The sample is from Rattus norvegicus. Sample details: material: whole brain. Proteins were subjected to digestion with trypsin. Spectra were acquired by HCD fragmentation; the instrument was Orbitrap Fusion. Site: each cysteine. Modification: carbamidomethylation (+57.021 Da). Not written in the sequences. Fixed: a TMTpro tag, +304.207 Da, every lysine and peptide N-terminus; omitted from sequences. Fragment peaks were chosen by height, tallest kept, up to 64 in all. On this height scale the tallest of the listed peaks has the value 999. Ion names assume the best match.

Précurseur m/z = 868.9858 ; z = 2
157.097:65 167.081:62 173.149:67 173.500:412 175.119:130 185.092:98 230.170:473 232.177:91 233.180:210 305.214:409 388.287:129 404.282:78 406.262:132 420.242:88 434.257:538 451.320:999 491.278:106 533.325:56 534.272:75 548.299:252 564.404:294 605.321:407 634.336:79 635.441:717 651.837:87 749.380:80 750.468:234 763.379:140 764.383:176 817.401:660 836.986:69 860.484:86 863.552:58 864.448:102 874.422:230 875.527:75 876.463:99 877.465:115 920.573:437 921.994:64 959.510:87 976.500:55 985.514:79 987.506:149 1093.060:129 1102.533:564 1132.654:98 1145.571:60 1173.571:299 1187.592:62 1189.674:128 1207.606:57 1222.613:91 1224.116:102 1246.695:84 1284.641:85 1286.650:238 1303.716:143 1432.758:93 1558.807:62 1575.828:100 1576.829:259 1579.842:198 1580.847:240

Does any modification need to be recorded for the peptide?
Nope.

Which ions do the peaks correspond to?
m/z 451.32: y1+ +K
m/z 564.40: y2+ +L
m/z 635.44: y3+ +A
m/z 750.47: y4+ +D
m/z 863.55: y5+ +L
m/z 920.57: y6+ +G
m/z 1132.65: y8+ +PD
m/z 1189.67: y9+ +G
m/z 1246.70: y10+ +G
m/z 1303.72: y11+ +G
m/z 434.26: b1+ +E
m/z 491.28: b2+ +G
m/z 548.30: b3+ +G
m/z 605.32: b4+ +G
m/z 817.40: b6+ +PD
m/z 874.42: b7+ +G
m/z 987.51: b8+ +L
m/z 1102.53: b9+ +D
m/z 1173.57: b10+ +A
m/z 1286.65: b11+ +L
m/z 406.26: a1+
m/z 959.51: a8+
m/z 1145.57: a10+
m/z 305.21: whole tag

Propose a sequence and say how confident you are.
EGGGPDGLDALK (prob. 99%)

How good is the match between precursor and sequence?
-1.8 ppm, based on a calculated m/z of 868.9874.